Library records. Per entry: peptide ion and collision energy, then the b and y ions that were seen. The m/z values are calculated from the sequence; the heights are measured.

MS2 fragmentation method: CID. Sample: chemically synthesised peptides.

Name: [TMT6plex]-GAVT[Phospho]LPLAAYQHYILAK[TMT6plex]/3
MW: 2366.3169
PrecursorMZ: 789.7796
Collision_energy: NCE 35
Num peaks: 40
280.702 3 y3++
287.192 2 b1+
358.229 6 b2+
376.276 63 y1+
418.776 3 y5++
447.313 40 y2+
457.297 8 b3+
487.305 15 y6++
551.335 2 y7++
560.397 79 y3+
632.866 18 y8++
638.311 7 b4+
668.385 22 y9++
673.481 100 y4+
703.903 26 y10++
751.395 75 b5+
760.445 30 y11++
766.397 71 b12++
808.972 36 y12++
836.544 58 y5+
847.929 44 b13++
848.448 52 b6+
865.514 67 y13++
904.471 80 b14++
956.021 10 y14++
961.013 30 b15++
961.532 33 b7+
973.603 25 y6+
996.531 32 b16++
1005.555 12 y15++
1032.569 12 b8+
1041.073 16 y16++
1101.662 11 y7+
1103.606 19 b9+
1264.725 5 y8+
1266.670 5 b10+
1335.762 7 y9+
1394.728 13 b11+
1406.799 2 y10+
1531.787 1 b12+

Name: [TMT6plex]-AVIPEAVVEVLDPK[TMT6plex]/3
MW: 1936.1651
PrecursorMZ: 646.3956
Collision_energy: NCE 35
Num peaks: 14
376.276 5 y1+
400.276 1 b2+
473.328 100 y2+
513.360 11 b3+
514.813 1 y7++
588.355 45 y3+
610.413 4 b4+
701.440 15 y4+
800.508 4 y5+
810.492 3 b6+
909.561 9 b7+
929.551 3 y6+
1008.629 9 b8+
1137.672 3 b9+

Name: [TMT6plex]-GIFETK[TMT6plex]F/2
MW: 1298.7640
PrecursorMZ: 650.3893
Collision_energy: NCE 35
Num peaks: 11
287.192 38 b1+
400.276 54 b2+
523.344 25 y2+
547.344 33 b3+
567.850 100 b6++
624.392 67 y3+
676.387 62 b4+
753.434 33 y4+
777.434 21 b5+
900.503 88 y5+
1013.587 16 y6+

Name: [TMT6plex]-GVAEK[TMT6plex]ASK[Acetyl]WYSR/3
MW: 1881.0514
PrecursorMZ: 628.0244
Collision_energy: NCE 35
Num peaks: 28
262.151 4 y2+
287.192 10 b1+
386.260 15 b2+
391.203 1 y5++
425.214 7 y3+
457.297 11 b3+
472.302 33 b5++
507.821 36 b6++
551.337 36 b7++
586.340 33 b4+
611.294 14 y4+
636.390 57 b8++
648.867 40 y8++
713.388 14 y9++
729.429 98 b9++
748.907 26 y10++
781.399 9 y5+
798.441 9 y11++
810.961 62 b10++
854.477 100 b11++
868.431 19 y6+
939.468 14 y7+
943.598 2 b5+
1014.635 2 b6+
1101.667 3 b7+
1271.772 2 b8+
1296.726 1 y8+
1496.806 2 y10+

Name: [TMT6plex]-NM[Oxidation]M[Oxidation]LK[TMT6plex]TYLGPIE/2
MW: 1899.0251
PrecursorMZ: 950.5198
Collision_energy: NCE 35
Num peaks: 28
344.213 3 b1+
358.197 5 y3+
415.219 6 y4+
491.249 4 b2+
528.303 5 y5+
575.339 1 y8++
605.340 5 b6++
631.882 1 y9++
638.284 2 b3+
686.872 23 b7++
691.366 6 y6+
705.399 1 y10++
743.414 50 b8++
751.368 2 b4+
771.925 27 b9++
778.917 1 y11++
792.414 6 y7+
820.451 9 b10++
876.993 100 b11++
1108.626 5 b5+
1149.672 7 y8+
1209.674 4 b6+
1262.756 3 y9+
1372.737 8 b7+
1409.791 2 y10+
1485.821 5 b8+
1542.842 4 b9+
1556.827 1 y11+

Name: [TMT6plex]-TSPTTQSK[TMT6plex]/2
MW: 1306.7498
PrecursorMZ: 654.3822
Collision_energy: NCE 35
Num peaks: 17
331.218 27 b1+
346.711 3 y4++
376.276 16 y1+
418.250 43 b2+
445.761 4 y6++
463.308 29 y2+
489.277 3 y7++
515.303 2 b3+
591.366 17 y3+
616.350 8 b4+
692.414 18 y4+
717.398 10 b5+
793.462 8 y5+
845.457 14 b6+
890.514 100 y6+
932.489 11 b7+
977.547 63 y7+

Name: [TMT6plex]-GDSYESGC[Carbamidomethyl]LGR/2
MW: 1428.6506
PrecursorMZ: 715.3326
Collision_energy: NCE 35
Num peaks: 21
232.140 2 y2+
287.192 7 b1+
345.224 7 y3+
402.219 88 b2+
471.211 2 y8++
489.251 14 b3+
505.255 4 y4+
562.277 10 y5+
572.240 1 y10++
649.309 85 y6+
652.314 23 b4+
778.351 12 y7+
781.357 81 b5+
868.389 12 b6+
925.410 11 b7+
941.415 15 y8+
1028.447 100 y9+
1085.441 34 b8+
1143.474 8 y10+
1198.525 15 b9+
1255.546 20 b10+

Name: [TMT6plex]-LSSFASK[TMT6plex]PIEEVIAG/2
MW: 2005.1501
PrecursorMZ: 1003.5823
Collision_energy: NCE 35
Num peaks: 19
343.254 1 b1+
517.318 1 b3+
590.361 6 b7++
664.387 2 b4+
695.429 6 b9++
735.424 3 b5+
759.950 15 b10++
822.456 2 b6+
824.472 62 b11++
827.451 1 y8+
874.006 100 b12++
930.548 93 b13++
966.066 57 b14++
1179.714 9 b7+
1184.709 1 y9+
1271.741 1 y10+
1342.778 2 y11+
1389.851 1 b9+
1663.910 1 y14+

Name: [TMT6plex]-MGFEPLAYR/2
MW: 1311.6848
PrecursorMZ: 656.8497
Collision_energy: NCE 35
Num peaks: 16
338.182 3 y2+
361.211 13 b1+
374.703 1 y6++
409.219 3 y3+
418.232 9 b2+
522.303 1 y4+
565.301 19 b3+
619.356 100 y5+
694.343 100 b4+
748.399 7 y6+
791.396 4 b5+
895.467 7 y7+
904.480 21 b6+
952.489 36 y8+
975.517 34 b7+
1138.580 17 b8+

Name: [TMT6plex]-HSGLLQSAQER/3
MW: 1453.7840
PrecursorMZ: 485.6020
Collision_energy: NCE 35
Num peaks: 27
175.119 4 y1+
216.614 1 y3++
256.145 4 b3++
295.648 2 y5++
304.162 6 y2+
312.687 38 b4++
359.678 13 y6++
367.229 4 b1+
369.229 40 b5++
416.220 18 y7++
432.220 17 y3+
433.258 100 b6++
454.261 3 b2+
472.762 3 y8++
476.774 22 b7++
503.257 36 y4+
511.283 11 b3+
512.293 6 b8++
544.788 2 y10++
576.322 7 b9++
590.289 74 y5+
624.367 54 b4+
640.843 8 b10++
718.348 48 y6+
737.451 24 b5+
831.432 5 y7+
865.509 2 b6+

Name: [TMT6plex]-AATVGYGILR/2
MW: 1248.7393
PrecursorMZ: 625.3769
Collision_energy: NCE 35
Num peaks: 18
175.119 1 y1+
288.203 4 y2+
301.207 42 b1+
372.244 32 b2+
401.287 3 y3+
458.309 13 y4+
473.292 40 b3+
572.361 35 b4+
621.372 2 y5+
629.382 24 b5+
678.393 46 y6+
777.462 34 y7+
792.445 32 b6+
849.467 100 b7+
878.509 58 y8+
949.547 76 y9+
962.551 82 b8+
1075.635 48 b9+

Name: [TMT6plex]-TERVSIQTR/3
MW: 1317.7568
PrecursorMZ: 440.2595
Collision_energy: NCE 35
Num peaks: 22
175.119 27 y1+
202.616 1 y3++
259.158 9 y4++
276.167 12 y2+
308.684 78 b3++
331.218 14 b1+
352.208 3 y6++
358.219 5 b4++
401.735 11 b5++
404.225 51 y3+
430.259 44 y7++
458.277 29 b6++
460.260 50 b2+
494.780 7 y8++
517.309 36 y4+
522.306 100 b7++
572.830 55 b8++
604.341 65 y5+
703.410 38 y6+
715.430 1 b4+
802.462 1 b5+
915.546 2 b6+